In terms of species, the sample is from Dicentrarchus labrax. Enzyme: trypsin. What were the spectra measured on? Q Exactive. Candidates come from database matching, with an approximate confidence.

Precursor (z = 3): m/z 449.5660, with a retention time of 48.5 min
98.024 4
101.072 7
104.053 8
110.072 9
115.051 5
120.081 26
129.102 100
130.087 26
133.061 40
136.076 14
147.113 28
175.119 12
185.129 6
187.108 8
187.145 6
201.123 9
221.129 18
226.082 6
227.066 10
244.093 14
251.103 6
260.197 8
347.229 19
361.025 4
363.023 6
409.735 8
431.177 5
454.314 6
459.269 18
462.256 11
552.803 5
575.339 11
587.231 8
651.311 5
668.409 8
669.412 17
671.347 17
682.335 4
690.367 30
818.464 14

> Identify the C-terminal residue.
It is lysine (K).

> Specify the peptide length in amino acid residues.
Residue count: 12.

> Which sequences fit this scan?
DQADVKDLDSLK
Match probability: 99%

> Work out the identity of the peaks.
101.072 (Imm-Q), 129.102 (y1-H2O), 130.087 (y1-NH3), 147.113 (y1), 226.082 (b2-H2O), 227.066 (b2-NH3), 244.093 (b2), 260.197 (y2), 347.229 (y3), 409.735 (y7^2+), 431.177 (int(DLDS)), 459.269 (y8^2+), 462.256 (y4), 575.339 (y5), 690.367 (y6), 818.464 (y7)

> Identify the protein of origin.
Phospholipase B-like (plbd1a, A0A8C4EM23), residues 427 to 438.